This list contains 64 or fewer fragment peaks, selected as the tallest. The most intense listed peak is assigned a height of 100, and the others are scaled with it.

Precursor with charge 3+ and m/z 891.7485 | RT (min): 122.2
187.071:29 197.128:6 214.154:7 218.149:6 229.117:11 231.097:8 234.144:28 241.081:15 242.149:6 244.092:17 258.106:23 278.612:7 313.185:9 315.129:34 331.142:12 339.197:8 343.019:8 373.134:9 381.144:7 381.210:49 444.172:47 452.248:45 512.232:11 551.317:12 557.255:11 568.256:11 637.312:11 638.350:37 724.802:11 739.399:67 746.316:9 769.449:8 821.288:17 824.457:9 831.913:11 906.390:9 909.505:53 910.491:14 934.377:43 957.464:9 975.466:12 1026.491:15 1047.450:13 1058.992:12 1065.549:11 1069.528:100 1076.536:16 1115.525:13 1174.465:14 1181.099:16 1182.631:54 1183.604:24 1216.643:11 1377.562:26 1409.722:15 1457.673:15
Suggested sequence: ADQEIGM[Oxidation]YSHDN[Deamidated]IIC[Carbamidomethyl]GITSVAFSK, 85%
Mods: oxidation on M7, deamidation on N12 and carbamidomethylation on C15; Chemical formula: C114H177N29O41S2; Calculated mass: 2672.2098 Da; Precursor mass error: +5.2 ppm; Neutral mass: 2672.224 Da; Order not shown by the fragments: A1-D2, G6-S9, H10-I13, G16-I17, S23-K24
Ions assigned: b2 at 187.07; internal N[Deamidated]I at 229.12; y2 at 234.14; internal DQ at 244.09; internal QE at 258.11; b3 at 315.13; internal IC[Carbamidomethyl]G at 331.14; internal DQE at 373.13; y3 at 381.21; b4 at 444.17; y4 at 452.25; y5 at 551.32; b5 at 557.26; y6 at 638.35; y7 at 739.40; b13^2+ at 746.32; y15^2+ at 831.91; y9 at 909.51; y19^2+ at 1058.99; y10 at 1069.53; y20^2+ at 1115.53; y11 at 1182.63

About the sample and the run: Sample from Mytilus edulis. Sample details: material: digestive gland mitochondria; extract: phosphoprotein enrichment; treatment: hypoxia-reoxygenation (10 min anoxia, 15 min reoxygenation). Enzyme used for proteolysis: trypsin. Tandem mass spectra were obtained on Q Exactive.